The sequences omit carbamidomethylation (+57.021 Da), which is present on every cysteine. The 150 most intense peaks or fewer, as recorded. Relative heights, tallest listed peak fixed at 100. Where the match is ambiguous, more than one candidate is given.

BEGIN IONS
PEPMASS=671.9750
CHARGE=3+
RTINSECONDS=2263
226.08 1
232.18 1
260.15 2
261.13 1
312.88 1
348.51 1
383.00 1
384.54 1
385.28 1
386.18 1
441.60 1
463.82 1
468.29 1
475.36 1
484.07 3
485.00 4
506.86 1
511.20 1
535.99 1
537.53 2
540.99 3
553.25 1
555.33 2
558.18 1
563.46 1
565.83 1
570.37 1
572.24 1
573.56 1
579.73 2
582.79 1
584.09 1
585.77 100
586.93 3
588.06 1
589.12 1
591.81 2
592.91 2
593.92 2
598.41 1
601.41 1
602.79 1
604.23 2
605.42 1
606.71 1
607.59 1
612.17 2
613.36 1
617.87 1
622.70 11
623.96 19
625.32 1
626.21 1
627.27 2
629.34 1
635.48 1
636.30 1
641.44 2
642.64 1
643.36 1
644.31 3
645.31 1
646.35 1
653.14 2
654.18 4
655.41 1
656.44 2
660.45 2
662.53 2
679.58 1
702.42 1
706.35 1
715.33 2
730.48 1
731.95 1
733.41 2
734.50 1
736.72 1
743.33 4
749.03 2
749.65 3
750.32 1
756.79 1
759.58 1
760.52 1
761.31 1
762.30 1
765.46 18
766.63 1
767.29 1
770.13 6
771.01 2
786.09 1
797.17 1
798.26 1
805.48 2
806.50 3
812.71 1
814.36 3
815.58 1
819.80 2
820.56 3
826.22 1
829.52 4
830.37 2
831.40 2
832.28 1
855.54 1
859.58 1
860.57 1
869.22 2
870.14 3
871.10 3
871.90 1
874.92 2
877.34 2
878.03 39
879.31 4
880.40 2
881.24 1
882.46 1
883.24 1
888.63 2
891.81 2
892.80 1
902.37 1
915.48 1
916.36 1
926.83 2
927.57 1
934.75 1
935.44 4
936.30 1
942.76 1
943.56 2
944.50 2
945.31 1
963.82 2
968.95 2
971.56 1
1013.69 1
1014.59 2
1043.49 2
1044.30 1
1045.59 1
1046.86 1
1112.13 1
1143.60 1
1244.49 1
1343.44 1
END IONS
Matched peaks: y4 484.07, b5 485.00, y16^3+ 585.77, y12^2+ 622.70, y17^3+ 623.96, b6-H2O 653.14, b6-NH3 654.18, y7 743.33, y14^2+ 765.46, b7 770.13, b7 M+1 771.01, y8 814.36, y15^2+ 829.52, b8 871.10, y16^2+ 878.03, y17^2+ 935.44, y18^2+ 963.82
Ranking:
* SGDPQWVTESIAGMAHDGR: 99%
Modifications: none
Intensity explained: 57%
Protein: Formate acetyltransferase (C8U37_10827, A0A2T5IKY9)
Location: 317-335
Precursor neutral mass: 2012.903 Da
Termini: one end was not made by the enzyme

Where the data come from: Species of origin: Trichococcus patagoniensis. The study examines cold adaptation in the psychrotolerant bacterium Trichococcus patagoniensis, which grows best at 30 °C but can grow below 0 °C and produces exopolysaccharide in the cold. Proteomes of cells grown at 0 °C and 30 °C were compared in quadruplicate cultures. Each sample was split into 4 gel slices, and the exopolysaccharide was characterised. Experimental condition: strain: DSM 18806T; material: cells; treatment: growth at 30 °C; extract: French press lysate, in-gel tryptic digest; fraction: gel slice a. Peptides were generated by digestion with trypsin. The spectra come from LTQ Orbitrap, and fragmentation was by CID. The fragment scans are low resolution (about ±0.5 m/z).